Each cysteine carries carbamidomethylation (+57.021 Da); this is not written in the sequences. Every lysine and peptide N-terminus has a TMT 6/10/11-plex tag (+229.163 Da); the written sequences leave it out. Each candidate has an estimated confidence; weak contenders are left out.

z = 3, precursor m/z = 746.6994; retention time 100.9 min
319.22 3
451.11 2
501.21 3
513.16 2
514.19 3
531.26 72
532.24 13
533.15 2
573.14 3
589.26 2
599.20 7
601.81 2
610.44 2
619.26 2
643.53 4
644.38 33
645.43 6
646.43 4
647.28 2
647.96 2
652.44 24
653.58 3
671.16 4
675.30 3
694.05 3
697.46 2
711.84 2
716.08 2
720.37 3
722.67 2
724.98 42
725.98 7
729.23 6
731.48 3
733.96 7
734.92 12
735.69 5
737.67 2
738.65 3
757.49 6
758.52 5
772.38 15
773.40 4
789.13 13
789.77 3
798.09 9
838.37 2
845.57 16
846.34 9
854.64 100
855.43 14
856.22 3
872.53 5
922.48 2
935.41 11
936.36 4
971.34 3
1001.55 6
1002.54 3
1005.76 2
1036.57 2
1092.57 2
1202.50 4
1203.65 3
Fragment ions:
b13++	854.64
y5	531.26
b11-H2O++	724.98
y6 or b4	644.38
b10++	652.44
b13-H2O++	845.57
y7	772.38
y5 isotope	532.24
b12-H2O++ or y14-H2O++	789.13
y8	935.41
y14++ or b12++	798.09
b11++	733.96
b5	757.49
b7	1001.55
b6	872.53
y8 isotope	936.36
y7 isotope	773.40
y3	319.22
b7 isotope	1002.54
y9	1036.57
Suggested sequence: QQSALDESNTYQLPDGSR
Probability: 99%
Modifications: only the fixed ones
Monoisotopic mass: 2237.0763 Da
Precursor mass error: +0.0 ppm
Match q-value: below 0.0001
From protein: Actin-like protein 8 (ACTL8, Q9H568)
Residues: 228-245
Protein's organism: Homo sapiens
Residues whose order the peaks leave open: Q1-L5, S8-N9, Q12-L13, P14-D15, G16-R18

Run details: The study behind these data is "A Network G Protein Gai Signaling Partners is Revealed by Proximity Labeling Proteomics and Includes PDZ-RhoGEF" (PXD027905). Sample from Homo sapiens. Digestion: trypsin. Recorded with CID fragmentation (instrument: Orbitrap Fusion). Fragments were measured at unit resolution, so match them within 0.5 m/z.